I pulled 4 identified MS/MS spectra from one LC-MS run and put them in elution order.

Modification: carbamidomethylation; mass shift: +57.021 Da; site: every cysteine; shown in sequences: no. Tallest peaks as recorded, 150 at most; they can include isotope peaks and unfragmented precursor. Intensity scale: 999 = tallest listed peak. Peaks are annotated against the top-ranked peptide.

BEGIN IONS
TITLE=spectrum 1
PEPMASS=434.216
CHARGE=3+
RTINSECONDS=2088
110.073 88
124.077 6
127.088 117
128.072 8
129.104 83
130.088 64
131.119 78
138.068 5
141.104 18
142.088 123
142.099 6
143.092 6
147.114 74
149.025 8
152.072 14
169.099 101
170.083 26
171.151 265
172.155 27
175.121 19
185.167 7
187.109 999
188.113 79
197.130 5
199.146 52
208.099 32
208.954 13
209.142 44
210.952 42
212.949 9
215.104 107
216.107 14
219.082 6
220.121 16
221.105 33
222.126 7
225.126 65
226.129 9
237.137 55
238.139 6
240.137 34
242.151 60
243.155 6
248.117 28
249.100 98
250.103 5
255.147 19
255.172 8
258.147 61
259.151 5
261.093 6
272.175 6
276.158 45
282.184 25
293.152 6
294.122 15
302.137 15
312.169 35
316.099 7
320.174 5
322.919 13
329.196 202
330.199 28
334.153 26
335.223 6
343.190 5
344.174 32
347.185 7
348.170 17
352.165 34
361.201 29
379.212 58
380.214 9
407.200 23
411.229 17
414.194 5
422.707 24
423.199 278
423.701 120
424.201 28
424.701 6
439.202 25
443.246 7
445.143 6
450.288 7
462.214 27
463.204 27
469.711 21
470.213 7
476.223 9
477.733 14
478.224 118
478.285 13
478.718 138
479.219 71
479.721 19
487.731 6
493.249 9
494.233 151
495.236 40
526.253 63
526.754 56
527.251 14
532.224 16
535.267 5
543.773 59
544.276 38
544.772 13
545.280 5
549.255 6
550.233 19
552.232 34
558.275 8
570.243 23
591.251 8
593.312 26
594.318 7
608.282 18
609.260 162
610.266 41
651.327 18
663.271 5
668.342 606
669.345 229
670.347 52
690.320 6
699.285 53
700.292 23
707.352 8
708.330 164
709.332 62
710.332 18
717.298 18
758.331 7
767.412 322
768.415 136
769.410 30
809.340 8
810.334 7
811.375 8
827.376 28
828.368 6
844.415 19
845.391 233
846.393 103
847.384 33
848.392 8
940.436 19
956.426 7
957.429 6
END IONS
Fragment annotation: 147.114 y1+ +K, 276.158 y2+ +Q[+0.9840], 407.200 y3+ +M, 494.233 y4+ +S, 609.260 y5+ +D, 708.330 y6+ +V, 845.391 y7+ +H, 423.199 y7++, 543.773 y9++ +LQ, 215.104 b2+ +DV, 593.312 b5+ +LQH, 129.104 y1-H2O+, 130.088 y1-NH3+, 258.147 y2-H2O+, 476.223 y4-H2O+, 591.251 y5-H2O+, 690.320 y6-H2O+, 827.376 y7-H2O+, 828.368 y7-NH3+, 414.194 y7-H2O++, 956.426 y8-NH3+, 478.224 y8-H2O++, 478.718 y8-NH3++, 187.109 a2+, 209.142 HV-CO internal, 219.082 SM internal, 237.137 HV internal, 242.151 LQ internal, 261.093 MQ[+0.9840] internal, 302.137 VDS internal, 352.165 HVD internal, 379.212 LQH internal, 439.202 HVDS internal, 478.285 VLQH internal, 110.073 imm H, 188.113 a2+ M+1, 216.107 b2+ M+1, 238.139 HV internal M+1, 243.155 LQ internal M+1, 259.151 y2-H2O+ M+1, 380.214 LQH internal M+1, 423.701 y7++ M+1, 424.201 y7++ M+2, 424.701 y7++ M+3, 479.219 y8-NH3++ M+1, 479.721 y8-NH3++ M+2, 495.236 y4+ M+1, 544.276 y9++ M+1, 594.318 b5+ M+1, 610.266 y5+ M+1, 709.332 y6+ M+1, 710.332 y6+ M+2, 846.393 y7+ M+1, 957.429 y8-NH3+ M+1
Leading candidate: DVLQHVDSMQ[+0.9840]K
Estimated confidence: 99%
Alternative assignments: none in contention
Monoisotopic mass: 1299.6129 Da | Explained intensity: 51% | Protein match: Monoglyceride lipase (MGLL, Q99685) | Position in protein: 99-109

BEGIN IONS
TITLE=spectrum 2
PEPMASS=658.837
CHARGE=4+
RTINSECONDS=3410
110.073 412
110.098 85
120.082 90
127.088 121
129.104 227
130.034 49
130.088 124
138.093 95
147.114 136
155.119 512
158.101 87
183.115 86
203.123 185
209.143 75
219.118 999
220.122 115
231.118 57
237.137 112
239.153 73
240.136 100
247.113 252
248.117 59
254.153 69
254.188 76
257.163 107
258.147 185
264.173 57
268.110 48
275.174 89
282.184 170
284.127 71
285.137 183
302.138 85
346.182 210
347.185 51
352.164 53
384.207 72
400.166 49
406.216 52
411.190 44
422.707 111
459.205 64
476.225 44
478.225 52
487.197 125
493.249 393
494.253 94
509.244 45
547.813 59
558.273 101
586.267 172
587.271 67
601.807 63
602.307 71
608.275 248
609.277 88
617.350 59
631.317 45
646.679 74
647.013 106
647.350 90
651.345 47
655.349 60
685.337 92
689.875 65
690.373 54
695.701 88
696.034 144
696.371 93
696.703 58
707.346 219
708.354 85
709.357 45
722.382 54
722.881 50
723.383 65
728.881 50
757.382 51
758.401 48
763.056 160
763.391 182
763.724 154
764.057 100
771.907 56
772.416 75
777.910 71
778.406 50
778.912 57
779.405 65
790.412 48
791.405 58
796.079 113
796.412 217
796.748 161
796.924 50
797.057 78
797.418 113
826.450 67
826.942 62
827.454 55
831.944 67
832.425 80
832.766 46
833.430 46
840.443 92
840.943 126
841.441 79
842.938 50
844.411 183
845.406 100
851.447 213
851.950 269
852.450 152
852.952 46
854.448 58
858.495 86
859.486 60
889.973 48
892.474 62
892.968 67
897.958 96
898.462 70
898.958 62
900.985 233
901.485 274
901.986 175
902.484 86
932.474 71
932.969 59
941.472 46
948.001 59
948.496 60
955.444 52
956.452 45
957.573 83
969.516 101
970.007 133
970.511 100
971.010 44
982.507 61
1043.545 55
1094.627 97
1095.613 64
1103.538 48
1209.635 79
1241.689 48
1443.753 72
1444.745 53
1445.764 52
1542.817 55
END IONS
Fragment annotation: 147.114 y1+ +K, 275.174 y2+ +Q, 138.093 y2++, 406.216 y3+ +M, 493.249 y4+ +S, 608.275 y5+ +D, 707.346 y6+ +V, 844.411 y7+ +H, 422.707 y7++, 777.910 y13++, 851.447 y14++ +F, 900.985 y15++ +V, 969.516 y16++ +H, 646.679 y16+++, 695.701 y17+++ +F, 763.056 y19+++ +SD, 796.079 y20+++ +V, 247.113 b2+ +M[+15.9949]V, 346.182 b3+ +V, 129.104 y1-H2O+, 130.088 y1-NH3+, 257.163 y2-H2O+, 258.147 y2-NH3+, 476.225 y4-NH3+, 955.444 y8-NH3+, 478.225 y8-NH3++, 842.938 y14-NH3++, 892.474 y15-NH3++, 183.115 b2-CH4SO+, 282.184 b3-CH4SO+, 631.317 b6-CH4SO+, 219.118 a2+, 209.143 HV-CO internal, 237.137 HV internal, 284.127 VSD-H2O internal, 285.137 FH internal, 302.138 VSD internal, 352.164 HVD internal, 384.207 FHV internal, 400.166 DFH internal, 487.197 SDFH internal, 110.073 imm H, 120.082 imm F, 220.122 a2+ M+1, 248.117 b2+ M+1, 347.185 b3+ M+1, 494.253 y4+ M+1, 609.277 y5+ M+1, 647.013 y16+++ M+1, 647.350 y16+++ M+2, 696.034 y17+++ M+1, 696.371 y17+++ M+2, 696.703 y17+++ M+3, 708.354 y6+ M+1, 709.357 y6+ M+2, 763.391 y19+++ M+1, 763.724 y19+++ M+2, 764.057 y19+++ M+3, 778.406 y13++ M+1, 778.912 y13++ M+2, 796.412 y20+++ M+1, 796.748 y20+++ M+2, 845.406 y7+ M+1, 851.950 y14++ M+1, 852.450 y14++ M+2, 852.952 y14++ M+3, 892.968 y15-NH3++ M+1, 901.485 y15++ M+1, 901.986 y15++ M+2, 902.484 y15++ M+3, 956.452 y8-NH3+ M+1
Leading candidate: M[+15.9949]VVSDFHVFVRDVLQHVDSMQK
Estimated confidence: 99%
Alternative assignments: none in contention
Monoisotopic mass: 2631.2938 Da | Explained intensity: 62% | Protein match: Monoglyceride lipase (MGLL, Q99685) | Position in protein: 88-109

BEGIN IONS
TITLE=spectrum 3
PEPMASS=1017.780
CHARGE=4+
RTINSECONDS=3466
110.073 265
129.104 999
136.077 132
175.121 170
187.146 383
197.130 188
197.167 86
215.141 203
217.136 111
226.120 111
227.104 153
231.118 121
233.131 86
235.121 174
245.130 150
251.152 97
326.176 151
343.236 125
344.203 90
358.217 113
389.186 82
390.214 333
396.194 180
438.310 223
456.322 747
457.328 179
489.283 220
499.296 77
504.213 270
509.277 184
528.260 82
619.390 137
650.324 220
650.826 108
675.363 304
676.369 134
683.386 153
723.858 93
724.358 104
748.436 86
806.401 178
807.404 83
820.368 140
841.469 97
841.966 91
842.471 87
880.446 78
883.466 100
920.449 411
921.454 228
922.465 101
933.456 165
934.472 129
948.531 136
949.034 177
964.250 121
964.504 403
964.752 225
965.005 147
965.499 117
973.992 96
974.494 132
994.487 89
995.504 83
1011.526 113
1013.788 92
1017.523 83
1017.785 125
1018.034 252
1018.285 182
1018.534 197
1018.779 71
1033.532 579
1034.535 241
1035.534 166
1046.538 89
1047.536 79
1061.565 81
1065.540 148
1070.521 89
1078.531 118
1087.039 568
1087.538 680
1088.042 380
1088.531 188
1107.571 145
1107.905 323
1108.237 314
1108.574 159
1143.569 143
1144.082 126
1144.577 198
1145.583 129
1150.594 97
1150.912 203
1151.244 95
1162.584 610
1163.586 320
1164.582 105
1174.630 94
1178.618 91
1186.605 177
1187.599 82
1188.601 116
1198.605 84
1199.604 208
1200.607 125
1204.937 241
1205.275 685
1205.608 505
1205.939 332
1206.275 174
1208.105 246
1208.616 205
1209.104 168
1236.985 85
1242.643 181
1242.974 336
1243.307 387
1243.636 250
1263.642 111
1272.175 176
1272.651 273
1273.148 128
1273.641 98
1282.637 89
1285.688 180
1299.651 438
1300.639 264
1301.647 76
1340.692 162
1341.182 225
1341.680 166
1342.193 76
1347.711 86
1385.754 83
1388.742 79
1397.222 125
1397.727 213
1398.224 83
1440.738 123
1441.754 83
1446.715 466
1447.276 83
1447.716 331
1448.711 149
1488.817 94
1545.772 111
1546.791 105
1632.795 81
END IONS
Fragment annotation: 175.121 y1+ +R, 390.214 y3+ +SQ, 489.283 y4+ +V, 675.363 y5+ +W, 806.401 y6+ +M, 920.449 y7+ +N, 1033.532 y8+ +I, 1162.584 y9+ +E, 1299.651 y10+ +H, 650.324 y10++, 1446.715 y11+ +F, 723.858 y11++, 1545.772 y12+ +V, 1632.795 y13+ +S, 973.992 y16++ +VTN, 1087.039 y18++ +PE, 1143.569 y19++ +L, 1208.105 y20++ +E, 1340.692 y22++ +HK, 1397.222 y23++ +L, 1107.571 y28+++, 1150.594 y29+++ +E, 1204.937 y30+++ +Y, 1242.643 y31+++ +I, 964.250 y32++++ +K, 215.141 b2+ +TL, 343.236 b3+ +K, 456.322 b4+ +I, 619.390 b5+ +Y, 748.436 b6+ +E, 509.277 b13+++, 948.531 b16++ +KEL, 1061.565 b18++ +PE, 1144.577 y9-H2O+, 1078.531 y18-NH3++, 1199.604 y20-NH3++, 1263.642 y21-NH3++, 197.130 b2-H2O+, 438.310 b4-H2O+, 883.466 b15-NH3++, 187.146 a2+, 1017.785 parent++++, 227.104 PE internal, 251.152 LH internal, 326.176 PEV internal, 110.073 imm H, 136.077 imm Y, 457.328 b4+ M+1, 650.826 y10++ M+1, 676.369 y5+ M+1, 724.358 y11++ M+1, 807.404 y6+ M+1, 921.454 y7+ M+1, 922.465 y7+ M+2, 949.034 b16++ M+1, 964.504 y32++++ M+1, 964.752 y32++++ M+2, 965.005 y32++++ M+3, 974.494 y16++ M+1, 1018.034 parent++++ M+1, 1018.285 parent++++ M+2, 1018.534 parent++++ M+3, 1034.535 y8+ M+1, 1035.534 y8+ M+2, 1087.538 y18++ M+1, 1088.042 y18++ M+2, 1107.905 y28+++ M+1, 1108.237 y28+++ M+2, 1108.574 y28+++ M+3, 1145.583 y9-H2O+ M+1, 1163.586 y9+ M+1, 1164.582 y9+ M+2, 1205.275 y30+++ M+1, 1205.608 y30+++ M+2, 1205.939 y30+++ M+3, 1208.616 y20++ M+1, 1242.974 y31+++ M+1, 1243.307 y31+++ M+2, 1243.636 y31+++ M+3, 1341.182 y22++ M+1, 1341.680 y22++ M+2, 1397.727 y23++ M+1, 1398.224 y23++ M+2, 1447.716 y11+ M+1, 1448.711 y11+ M+2
Leading candidate: TLKIYEGAYHVLHKELPEVTNSVFHEINMWVSQR
Estimated confidence: 99%
Alternative assignments: none in contention
Monoisotopic mass: 4067.0727 Da | Explained intensity: 70% | Protein match: Monoglyceride lipase (MGLL, Q99685) | Position in protein: 260-293

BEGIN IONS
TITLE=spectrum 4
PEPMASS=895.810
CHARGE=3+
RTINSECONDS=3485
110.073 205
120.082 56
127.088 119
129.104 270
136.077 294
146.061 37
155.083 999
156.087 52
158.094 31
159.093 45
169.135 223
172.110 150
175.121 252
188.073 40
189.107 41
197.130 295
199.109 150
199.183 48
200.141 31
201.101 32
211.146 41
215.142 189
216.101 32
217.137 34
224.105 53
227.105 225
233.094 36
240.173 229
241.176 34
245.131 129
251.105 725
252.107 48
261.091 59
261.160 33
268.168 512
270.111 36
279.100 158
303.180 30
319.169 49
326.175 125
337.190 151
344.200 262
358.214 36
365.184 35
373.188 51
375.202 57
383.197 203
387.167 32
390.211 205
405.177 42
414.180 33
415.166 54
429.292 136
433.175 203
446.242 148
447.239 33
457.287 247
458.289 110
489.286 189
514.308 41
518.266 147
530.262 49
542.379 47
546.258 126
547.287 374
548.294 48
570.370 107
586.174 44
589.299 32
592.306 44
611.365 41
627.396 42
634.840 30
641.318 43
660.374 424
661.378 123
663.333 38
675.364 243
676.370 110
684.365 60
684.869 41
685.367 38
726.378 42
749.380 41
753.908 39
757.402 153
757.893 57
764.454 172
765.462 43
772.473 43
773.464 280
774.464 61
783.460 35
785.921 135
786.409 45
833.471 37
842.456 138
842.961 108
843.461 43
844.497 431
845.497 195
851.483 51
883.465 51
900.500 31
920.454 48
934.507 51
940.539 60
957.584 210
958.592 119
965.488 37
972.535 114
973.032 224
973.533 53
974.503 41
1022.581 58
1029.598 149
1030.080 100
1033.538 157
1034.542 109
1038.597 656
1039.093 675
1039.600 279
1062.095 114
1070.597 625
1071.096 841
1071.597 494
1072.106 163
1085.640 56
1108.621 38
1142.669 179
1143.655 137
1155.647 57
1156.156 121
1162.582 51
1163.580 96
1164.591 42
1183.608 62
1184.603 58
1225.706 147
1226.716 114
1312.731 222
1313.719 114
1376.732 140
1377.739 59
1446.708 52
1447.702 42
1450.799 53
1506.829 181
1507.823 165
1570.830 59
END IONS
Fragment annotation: 175.121 y1+ +R, 375.202 y3+ +AE, 446.242 y4+ +A, 547.287 y5+ +T, 660.374 y6+ +L, 773.464 y7+ +I, 844.497 y8+ +A, 957.584 y9+ +I, 1085.640 y11+ +GA, 1142.669 y12+ +G, 1376.732 y14+ +SM[+15.9949], 757.402 y15++ +H, 1570.830 y16+ +G, 785.921 y16++, 842.456 y17++ +L, 972.535 y19++ +FL, 1070.597 y21++ +PV, 1155.647 y23++ +GL, 279.100 b2+ +DY, 433.175 b4+ +PG, 546.258 b5+ +L, 158.094 y1-NH3+, 530.262 y5-NH3+, 1225.706 y13-CH4SO+, 1312.731 y14-CH4SO+, 753.908 y16-CH4SO++, 940.539 y19-CH4SO++, 1038.597 y21-CH4SO++, 1062.095 y21-NH3++, 261.091 b2-H2O+, 415.166 b4-H2O+, 251.105 a2+, 518.266 a5+, 268.168 PGL internal, 344.200 PVF internal, 457.287 LPVF internal, 570.370 PVFLL internal, 611.365 PGLPVF internal, 627.396 PVFLLG internal, 110.073 imm H, 120.082 imm F, 136.077 imm Y, 252.107 a2+ M+1, 458.289 LPVF internal M+1, 548.294 y5+ M+1, 661.378 y6+ M+1, 774.464 y7+ M+1, 842.961 y17++ M+1, 843.461 y17++ M+2, 845.497 y8+ M+1, 958.592 y9+ M+1, 973.032 y19++ M+1, 973.533 y19++ M+2, 1039.093 y21-CH4SO++ M+1, 1039.600 y21-CH4SO++ M+2, 1071.096 y21++ M+1, 1071.597 y21++ M+2, 1072.106 y21++ M+3, 1156.156 y23++ M+1, 1226.716 y13-CH4SO+ M+1, 1377.739 y14+ M+1
Leading candidate: DYPGLPVFLLGHSM[+15.9949]GGAIAILTAAER
Estimated confidence: 90%
Alternative assignments: none in contention
Monoisotopic mass: 2684.3996 Da | Explained intensity: 60% | Protein match: Monoglyceride lipase (MGLL, Q99685) | Position in protein: 110-135

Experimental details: Species: Homo sapiens. Cleaved with trypsin. Fragmentation mode: HCD.